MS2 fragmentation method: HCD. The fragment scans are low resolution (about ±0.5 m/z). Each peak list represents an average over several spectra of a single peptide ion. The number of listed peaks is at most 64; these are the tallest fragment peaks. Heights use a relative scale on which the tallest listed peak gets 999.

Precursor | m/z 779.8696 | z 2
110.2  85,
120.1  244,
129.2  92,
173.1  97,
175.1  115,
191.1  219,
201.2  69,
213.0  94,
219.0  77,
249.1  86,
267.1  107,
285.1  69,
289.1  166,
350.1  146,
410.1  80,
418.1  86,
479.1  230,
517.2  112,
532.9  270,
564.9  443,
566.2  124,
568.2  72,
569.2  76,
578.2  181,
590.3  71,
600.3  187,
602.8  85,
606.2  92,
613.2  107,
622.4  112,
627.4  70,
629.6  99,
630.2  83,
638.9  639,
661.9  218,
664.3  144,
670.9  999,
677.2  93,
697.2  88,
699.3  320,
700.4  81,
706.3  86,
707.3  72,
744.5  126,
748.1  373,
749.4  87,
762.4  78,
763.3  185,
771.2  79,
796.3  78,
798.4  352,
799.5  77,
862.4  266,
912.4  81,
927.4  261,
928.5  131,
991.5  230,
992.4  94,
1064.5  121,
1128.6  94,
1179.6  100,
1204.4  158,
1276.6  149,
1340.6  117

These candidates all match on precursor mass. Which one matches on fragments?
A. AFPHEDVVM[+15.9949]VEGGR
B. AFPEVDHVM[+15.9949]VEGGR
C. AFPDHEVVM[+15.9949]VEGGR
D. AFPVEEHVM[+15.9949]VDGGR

Option: C; peptide: AFPDHEVVM[+15.9949]VEGGR.

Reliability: 0.99
Marked peaks: F immonium = 120.1 | y1 = 175.1 | a2 = 191.1 | b2-H2O = 201.2 | b2 = 219.0 | y3 = 289.1 | y4 = 418.1 | y5 = 517.2 | y10++ = 564.9 | b5 = 568.2 | y11++ = 622.4 | y6 = 664.3 | y12++ = 670.9 | b6 = 697.2 | y13++ = 744.5 | y7 = 763.3 | b7 = 796.3 | y8 = 862.4 | y9 = 991.5 | y9 13C = 992.4 | y10 = 1128.6 | y12 = 1340.6